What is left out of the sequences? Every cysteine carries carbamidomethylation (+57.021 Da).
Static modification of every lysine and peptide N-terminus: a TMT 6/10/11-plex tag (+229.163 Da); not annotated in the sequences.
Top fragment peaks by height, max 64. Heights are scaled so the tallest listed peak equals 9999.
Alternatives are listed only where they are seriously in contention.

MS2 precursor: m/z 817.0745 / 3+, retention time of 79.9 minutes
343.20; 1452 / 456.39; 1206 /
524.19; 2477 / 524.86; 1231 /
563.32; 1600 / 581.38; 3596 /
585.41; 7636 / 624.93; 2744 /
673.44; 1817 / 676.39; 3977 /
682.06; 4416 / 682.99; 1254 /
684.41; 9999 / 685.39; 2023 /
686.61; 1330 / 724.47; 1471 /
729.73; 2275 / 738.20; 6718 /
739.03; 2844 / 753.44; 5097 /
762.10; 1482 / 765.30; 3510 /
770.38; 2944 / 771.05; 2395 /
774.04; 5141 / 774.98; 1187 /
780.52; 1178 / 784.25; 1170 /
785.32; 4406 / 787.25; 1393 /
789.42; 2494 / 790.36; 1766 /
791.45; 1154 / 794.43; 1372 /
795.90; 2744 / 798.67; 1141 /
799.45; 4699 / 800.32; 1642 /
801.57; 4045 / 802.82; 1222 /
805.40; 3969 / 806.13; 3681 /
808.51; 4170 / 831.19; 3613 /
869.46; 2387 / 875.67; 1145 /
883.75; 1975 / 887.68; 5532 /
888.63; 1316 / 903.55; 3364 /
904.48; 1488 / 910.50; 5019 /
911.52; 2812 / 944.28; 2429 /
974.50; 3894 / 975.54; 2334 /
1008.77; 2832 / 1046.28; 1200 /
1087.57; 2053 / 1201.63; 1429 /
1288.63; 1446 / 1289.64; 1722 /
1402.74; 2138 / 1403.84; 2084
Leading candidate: EGGPNPEHNSNLANILEVCR (99%)
Elemental formula: C99[13C]4H166N31[15N]O35S
Monoisotopic mass: 2448.2019 Da
Bonds covered: 12 of 19
Protein match: Translational activator of cytochrome c oxidase 1 (TACO1, Q9BSH4)
Position in protein: 94-113
Organism: Homo sapiens
Residues the ladder does not order: G2-N5, P6-E7, E17-R20
Explained peaks: y4 563.32 | y5 +L 676.39 | y6 +I 789.42 | y7 +N 903.55 | y8 +A 974.50 | y9 +L 1087.57 | y10 +N 1201.63 | y11 +S 1288.63 | y12 +N 1402.74 | y13^2+ +H 770.38 | y15^2+ +PE 883.75 | y19^2+ 1046.28 | b5 684.41 | b7 +PE 910.50 | b9^2+ +HN 581.38 | b10^2+ +S 624.93 | b11^2+ +N 682.06 | b12^2+ +L 738.20 | b13^2+ +A 774.04 | b14^2+ +N 831.19 | b15^2+ +I 887.68 | b16^2+ +L 944.28 | b17^2+ or y18-H2O^2+ 1008.77 | b5 M+1 685.39 | y7 M+1 904.48 | b7 M+1 911.52 | y8 M+1 975.54 | y12 M+1 1403.84

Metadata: Taxon: Homo sapiens. Experimental condition: fraction: 17. Protease: trypsin. Instrument: Orbitrap Fusion Lumos (fragmentation by CID). The fragment scans are low resolution (about ±0.5 m/z).